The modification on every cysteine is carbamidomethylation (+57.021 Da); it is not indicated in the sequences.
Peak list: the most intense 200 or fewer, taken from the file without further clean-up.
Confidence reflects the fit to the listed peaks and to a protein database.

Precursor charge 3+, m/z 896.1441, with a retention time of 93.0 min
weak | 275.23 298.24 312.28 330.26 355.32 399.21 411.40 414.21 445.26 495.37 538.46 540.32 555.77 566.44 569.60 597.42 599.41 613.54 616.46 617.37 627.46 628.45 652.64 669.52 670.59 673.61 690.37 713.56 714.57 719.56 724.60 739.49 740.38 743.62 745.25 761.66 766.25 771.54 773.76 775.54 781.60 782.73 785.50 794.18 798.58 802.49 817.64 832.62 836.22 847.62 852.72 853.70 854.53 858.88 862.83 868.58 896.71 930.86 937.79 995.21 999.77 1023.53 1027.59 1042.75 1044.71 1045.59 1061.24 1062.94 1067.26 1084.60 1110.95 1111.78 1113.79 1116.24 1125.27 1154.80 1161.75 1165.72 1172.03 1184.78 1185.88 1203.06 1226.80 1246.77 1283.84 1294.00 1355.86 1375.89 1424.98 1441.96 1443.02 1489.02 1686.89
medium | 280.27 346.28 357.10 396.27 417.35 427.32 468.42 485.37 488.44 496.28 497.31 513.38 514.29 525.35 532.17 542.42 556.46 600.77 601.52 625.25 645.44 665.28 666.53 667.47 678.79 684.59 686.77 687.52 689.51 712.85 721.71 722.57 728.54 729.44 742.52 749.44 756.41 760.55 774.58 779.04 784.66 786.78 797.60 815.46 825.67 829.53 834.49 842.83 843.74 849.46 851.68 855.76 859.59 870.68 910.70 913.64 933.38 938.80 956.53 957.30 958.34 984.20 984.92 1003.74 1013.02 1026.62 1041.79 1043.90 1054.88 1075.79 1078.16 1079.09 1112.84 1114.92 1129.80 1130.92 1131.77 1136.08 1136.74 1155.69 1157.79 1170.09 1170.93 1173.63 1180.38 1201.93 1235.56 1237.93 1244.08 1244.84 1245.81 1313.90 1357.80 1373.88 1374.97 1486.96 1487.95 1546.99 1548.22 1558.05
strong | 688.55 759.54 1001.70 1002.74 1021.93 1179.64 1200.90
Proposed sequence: SLESDLEDLKDQIAQLEASLAAAKK 99%
Intensity explained: 37% | Backbone bonds with an ion: 17 of 24 | Protein match: Lamin-B1 (JEQ12_016559, A0A6P3E4M2) | Position in protein: 158-182 | Species: Ovis aries | Measured neutral mass: 2685.410 Da | Order taken from the database: S1-L2, S4-D5, D8-K10, L16-E17
Peak identities: 275.23 is y2 | 312.28 is b3-H2O | 330.26 is b3 | 346.28 is y3 | 417.35 is y4 or b4 | 488.44 is y5 | 627.46 is b6-H2O | 645.44 is b6 | 688.55 is y7 | 689.51 is y7 M+1 | 721.71 is y14^2 | 756.41 is b7-H2O | 759.54 is y8 | 760.55 is y8 M+1 | 774.58 is b7 | 775.54 is b7 M+1 | 779.04 is y15^2 | 870.68 is y9-H2O | 957.30 is y18^2 | 1001.70 is y10 | 1002.74 is y10 M+1 | 1021.93 is y19^2 | 1043.90 is b19^2 | 1078.16 is y20^2 | 1111.78 is y11-H2O | 1129.80 is y11 | 1130.92 is b10 | 1131.77 is b10 M+1 | 1200.90 is y12 | 1201.93 is y12 M+1 | 1244.08 is y23^2 | 1313.90 is y13 | 1373.88 is b12 | 1374.97 is b12 M+1 | 1441.96 is y14 | 1443.02 is y14 M+1 | 1486.96 is b13 | 1487.95 is b13 M+1 | 1558.05 is b14

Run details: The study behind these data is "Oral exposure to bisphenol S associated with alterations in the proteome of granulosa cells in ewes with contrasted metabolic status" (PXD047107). The origin of the sample is Ovis aries. Experimental condition: strain: Ile-de-France; material: granulosa cells from preovulatory follicles; fraction: gel band 1. Digestion: trypsin. The experiment used LTQ Orbitrap Velos as its mass spectrometer. Fragment masses are of low resolution, good to about 0.5 m/z.